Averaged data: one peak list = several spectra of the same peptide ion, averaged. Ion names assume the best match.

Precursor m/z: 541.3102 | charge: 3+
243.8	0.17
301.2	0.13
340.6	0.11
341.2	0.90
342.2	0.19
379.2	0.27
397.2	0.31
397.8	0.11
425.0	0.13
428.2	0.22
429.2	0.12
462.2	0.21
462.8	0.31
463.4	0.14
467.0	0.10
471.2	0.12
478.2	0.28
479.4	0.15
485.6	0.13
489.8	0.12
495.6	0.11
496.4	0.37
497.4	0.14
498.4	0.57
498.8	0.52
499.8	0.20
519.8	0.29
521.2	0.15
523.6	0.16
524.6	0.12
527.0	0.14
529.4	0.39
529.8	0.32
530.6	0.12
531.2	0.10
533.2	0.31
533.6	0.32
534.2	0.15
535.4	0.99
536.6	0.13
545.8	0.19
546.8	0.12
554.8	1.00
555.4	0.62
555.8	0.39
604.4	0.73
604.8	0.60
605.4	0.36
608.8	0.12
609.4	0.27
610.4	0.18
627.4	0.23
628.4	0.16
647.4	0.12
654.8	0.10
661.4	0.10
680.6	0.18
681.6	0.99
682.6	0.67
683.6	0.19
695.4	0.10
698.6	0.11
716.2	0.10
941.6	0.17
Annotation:
301.2,y(3)
681.6,y(7)
462.8,y(9)++
498.4,y(10)++
554.8,y(11)++
604.4,y(12)++
654.8,y(13)++
627.4,b(6)
698.6,b(7)
941.6,b(9)
471.2,b(9)++
519.8,b(10)++
661.4,b(13)++
609.4,b(6)-H2O
535.4,parent-H2O+++
Assignment: ELATVLADQPGLLGPK (very strong, 99%)
Mods: none
Monoisotopic mass: 1620.9087 Da
Intensity explained: 35%
Source protein: Nck-associated protein 1 (nckap1, B0S6R1)
Residues: 352-367
Taxon: Danio rerio
Order not fixed by the main ion series: E1-A3, D8-Q9, G11-L13, G14-K16

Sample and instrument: Organism: Danio rerio. Peptide fragmentation: CID. Fragment tolerance: 0.5 m/z.